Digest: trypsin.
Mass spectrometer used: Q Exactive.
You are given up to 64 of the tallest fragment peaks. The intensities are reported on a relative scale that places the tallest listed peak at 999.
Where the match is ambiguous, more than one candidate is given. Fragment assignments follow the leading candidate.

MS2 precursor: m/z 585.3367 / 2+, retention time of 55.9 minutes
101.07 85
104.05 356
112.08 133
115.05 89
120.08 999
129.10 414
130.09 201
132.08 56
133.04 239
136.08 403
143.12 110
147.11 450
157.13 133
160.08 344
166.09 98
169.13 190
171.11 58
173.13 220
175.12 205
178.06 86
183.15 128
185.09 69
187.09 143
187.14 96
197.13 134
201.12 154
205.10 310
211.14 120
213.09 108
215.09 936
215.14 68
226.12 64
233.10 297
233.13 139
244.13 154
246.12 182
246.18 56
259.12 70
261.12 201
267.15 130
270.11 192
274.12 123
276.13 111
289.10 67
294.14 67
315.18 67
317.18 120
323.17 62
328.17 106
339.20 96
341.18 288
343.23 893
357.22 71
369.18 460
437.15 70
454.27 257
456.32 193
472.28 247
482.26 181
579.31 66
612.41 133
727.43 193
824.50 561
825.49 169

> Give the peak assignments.
147.11: y1 | 246.18: y2 | 343.23: y3 | 456.32: y4 | 612.41: y6 | 727.43: y7 | 233.10: b2 | 129.10: y1-H2O | 130.09: y1-NH3 | 215.09: b2-H2O | 328.17: b3-H2O | 205.10: a2 | 270.11: internal PDG | 369.18: internal PDGV | 482.26: internal PDGVL | 104.05: imm. M

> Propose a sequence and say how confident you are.
MTLPDGVLPVK
Confidence: high, 99%

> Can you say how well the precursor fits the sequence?
Error +5.4 ppm vs. calculated m/z 585.3336.

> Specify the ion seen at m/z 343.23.
m/z 343.23 is y3: the last 3 residues (PVK), charge 1+.

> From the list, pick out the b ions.
b2.

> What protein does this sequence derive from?
biotin carboxylase (HMPREF9195_00470, A0AA87TFP2, Treponema medium), residues 320 to 330.